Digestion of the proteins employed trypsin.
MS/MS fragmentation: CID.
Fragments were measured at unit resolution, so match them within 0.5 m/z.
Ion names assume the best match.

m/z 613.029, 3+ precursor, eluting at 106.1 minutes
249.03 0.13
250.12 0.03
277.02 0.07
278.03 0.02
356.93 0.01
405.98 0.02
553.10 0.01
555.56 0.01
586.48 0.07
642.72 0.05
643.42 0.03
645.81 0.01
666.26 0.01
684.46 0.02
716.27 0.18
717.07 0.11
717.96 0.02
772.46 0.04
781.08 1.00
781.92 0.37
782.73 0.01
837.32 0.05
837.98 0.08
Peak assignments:
249.03	a2+
277.02	b2+
405.98	b3+
586.48	y10++
642.72	y11++
666.26	b5+
716.27	y12++ or b12-H2O++
781.08	y13++
Candidate sequences:
#1 YLEFISEIIIEVLKK (90%)
Mods: none; Formula: C89H145N17O24; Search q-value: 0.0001; Measured neutral mass: 1836.065 Da; Stretches of unproven order: Y1-L2, S6-K15